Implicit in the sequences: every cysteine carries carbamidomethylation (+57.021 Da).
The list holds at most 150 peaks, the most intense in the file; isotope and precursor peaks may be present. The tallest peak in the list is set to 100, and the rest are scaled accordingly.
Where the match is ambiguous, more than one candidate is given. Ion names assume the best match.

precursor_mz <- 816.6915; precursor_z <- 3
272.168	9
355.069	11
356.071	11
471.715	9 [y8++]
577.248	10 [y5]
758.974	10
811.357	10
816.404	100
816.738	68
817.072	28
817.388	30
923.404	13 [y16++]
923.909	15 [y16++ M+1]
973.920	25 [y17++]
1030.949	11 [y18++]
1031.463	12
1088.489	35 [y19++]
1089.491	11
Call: SANDNTNQESTTDKHLDDNNSK - 90%
Modifications: none
Precursor error: +3.8 ppm
Matched intensity: 28%
Bonds covered: 6 of 21
Protein's organism: Nasonia vitripennis
Stretches of unproven order: S1-N3, N7-K14, H15-D17, D18-K22

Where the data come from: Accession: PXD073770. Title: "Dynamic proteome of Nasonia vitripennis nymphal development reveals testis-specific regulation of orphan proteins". The sample material stems from Nasonia vitripennis. For digestion, trypsin was used. The instrument in this experiment was Q Exactive HF.